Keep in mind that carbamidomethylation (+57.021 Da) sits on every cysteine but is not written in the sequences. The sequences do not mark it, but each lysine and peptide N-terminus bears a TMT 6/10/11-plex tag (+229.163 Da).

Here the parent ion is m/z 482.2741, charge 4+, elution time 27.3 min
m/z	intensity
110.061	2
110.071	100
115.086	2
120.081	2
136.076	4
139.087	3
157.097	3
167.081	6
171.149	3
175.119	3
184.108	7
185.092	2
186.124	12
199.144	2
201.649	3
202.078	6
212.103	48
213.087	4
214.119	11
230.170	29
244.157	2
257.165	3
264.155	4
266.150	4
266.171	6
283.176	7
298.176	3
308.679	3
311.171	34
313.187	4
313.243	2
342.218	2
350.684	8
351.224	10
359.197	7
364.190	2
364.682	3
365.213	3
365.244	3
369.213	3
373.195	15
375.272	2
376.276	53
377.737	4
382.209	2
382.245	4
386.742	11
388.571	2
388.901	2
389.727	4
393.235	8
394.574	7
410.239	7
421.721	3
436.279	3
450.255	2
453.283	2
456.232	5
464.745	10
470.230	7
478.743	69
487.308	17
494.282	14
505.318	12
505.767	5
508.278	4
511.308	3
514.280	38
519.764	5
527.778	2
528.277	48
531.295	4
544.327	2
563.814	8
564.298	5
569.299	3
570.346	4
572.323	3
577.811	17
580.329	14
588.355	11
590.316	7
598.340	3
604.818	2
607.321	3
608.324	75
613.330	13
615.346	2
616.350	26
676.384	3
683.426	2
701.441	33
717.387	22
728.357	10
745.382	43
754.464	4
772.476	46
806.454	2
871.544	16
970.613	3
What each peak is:
376.28	y1 +K
505.32	y2 +E
588.36	y3 +T[-18.0106]
701.44	y4 +L
351.22	y4^2
772.48	y5 +A
386.74	y5^2
871.54	y6 +V
436.28	y6^2
970.61	y7 +V
393.24	b1 +Y
494.28	b2 +T
608.32	b3 +N
745.38	b4 +H
373.20	b4^2
421.72	b5^2 +P
478.74	b6^2 +N
528.28	b7^2 +V
577.81	b8^2 +V
613.33	b9^2 +A
487.31	y2-H2O
244.16	y2-H2O^2
570.35	y3-H2O
683.43	y4-H2O
342.22	y4-H2O^2
754.46	y5-H2O
377.74	y5-H2O^2
590.32	b3-H2O
728.36	b4-NH3
364.19	b4-H2O^2
364.68	b4-NH3^2
470.23	b6-NH3^2
519.76	b7-NH3^2
569.30	b8-NH3^2
604.82	b9-NH3^2
580.33	a3
717.39	a4
171.15	internal VV-CO
184.11	internal PN-CO
185.09	internal T[-18.0106]E-CO
186.12	internal NV-CO
199.14	internal VV
212.10	internal PN
213.09	internal T[-18.0106]E
214.12	internal NV
311.17	internal PNV
313.19	internal NVV
410.24	internal PNVV
110.07	immonium H
136.08	immonium Y
230.17	cleaved tag
Peptide: YTNHPNVVALT[-18.0106]EK
Estimated probability: 0.85
Formula: C82[13C]8H142N20[15N]2O24 | Mass error: -5.4 ppm | Explained intensity: 79% | Observed mass: 1925.067 Da | Stretches of unproven order: none

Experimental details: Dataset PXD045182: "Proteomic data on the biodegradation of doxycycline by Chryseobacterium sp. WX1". Organism: Chryseobacterium sp. P567. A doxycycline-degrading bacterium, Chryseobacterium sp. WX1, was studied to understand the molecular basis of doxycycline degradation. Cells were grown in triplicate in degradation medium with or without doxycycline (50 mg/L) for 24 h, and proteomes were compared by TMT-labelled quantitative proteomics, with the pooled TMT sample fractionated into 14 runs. Experimental condition: strain: WX1; material: cells; time: 24 h; medium: doxycycline degradation medium. Proteins were subjected to digestion with trypsin. Acquisition: HCD on Orbitrap Exploris 480.